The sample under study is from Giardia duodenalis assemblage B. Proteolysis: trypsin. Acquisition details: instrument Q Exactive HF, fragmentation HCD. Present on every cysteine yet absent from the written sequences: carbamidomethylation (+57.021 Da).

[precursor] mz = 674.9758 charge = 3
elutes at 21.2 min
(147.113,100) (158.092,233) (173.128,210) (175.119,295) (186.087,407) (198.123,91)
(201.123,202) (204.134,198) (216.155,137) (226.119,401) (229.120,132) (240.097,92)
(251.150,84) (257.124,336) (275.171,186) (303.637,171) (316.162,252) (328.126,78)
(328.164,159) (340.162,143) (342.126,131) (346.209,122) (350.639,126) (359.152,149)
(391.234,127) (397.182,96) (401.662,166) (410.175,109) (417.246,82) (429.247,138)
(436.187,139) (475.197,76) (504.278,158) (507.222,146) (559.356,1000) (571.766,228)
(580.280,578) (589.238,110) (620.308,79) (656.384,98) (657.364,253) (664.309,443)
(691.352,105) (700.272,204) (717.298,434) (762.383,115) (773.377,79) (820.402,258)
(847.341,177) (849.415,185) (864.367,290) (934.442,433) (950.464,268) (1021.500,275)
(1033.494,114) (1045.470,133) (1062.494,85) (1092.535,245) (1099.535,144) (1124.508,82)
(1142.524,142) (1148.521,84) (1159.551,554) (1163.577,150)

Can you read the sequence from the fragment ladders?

Precursor m/z 674.9758, charge 3+, neutral mass 2021.906 Da.

In the y series, reading runs from the C-terminus and begins at water plus a proton (19.018):
y1 147.113: +128.095 = K
y2 204.134: +57.021 = G
y3 275.171: +71.037 = A
y4 346.209: +71.038 = A
y5 417.246: +71.037 = A
y6 504.278: +87.032 = S
y7 664.309: +160.031 = C(+57.02)
y ion 820.402: +156.093 = a gap, perhaps R, or G + V
y ion 934.442: +114.040 = N
y ion 1062.494: +128.052 = Q
y ion 1159.551: +97.057 = P
Final y -> MH+: 863.36 = a stretch of undetermined residues

b ions, from the N-terminus, starting at a proton (1.007):
b ion 475.197: +474.190 = a stretch of undetermined residues
b ion 589.238: +114.041 = N
b ion 717.298: +128.060 = Q
b ion 864.367: +147.069 = F

Together the steps give <gap 474.190>NQFPQN<gap 156.093>CSAAAGK, with each open stretch written as its mass.

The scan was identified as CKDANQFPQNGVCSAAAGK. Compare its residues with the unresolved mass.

474.190: C[+57.0215]KDA, 474.190 by calculation
156.093: GV, 156.090 by calculation
Peptide mass: 2021.905 Da (calculated).

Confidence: 99%
Assigned peaks: {"580.28": "y12++", "1159.55": "y12", "664.31": "y7", "717.30": "b6", "934.44": "y10", "186.09": "internal AN", "226.12": "internal PQ", "864.37": "b7", "820.40": "y9", "158.09": "internal AN-CO", "571.77": "y12-NH3++", "700.27": "b6-NH3", "204.13": "y2", "275.17": "y3", "847.34": "b7-NH3", "504.28": "y6", "359.15": "b6++", "340.16": "internal PQN", "1142.52": "y12-NH3", "1045.47": "y11-NH3", "350.64": "b6-NH3++", "346.21": "y4", "589.24": "b5", "147.11": "y1", "397.18": "internal PQNG", "198.12": "internal PQ-CO", "1062.49": "y11", "417.25": "y5", "475.20": "b4"}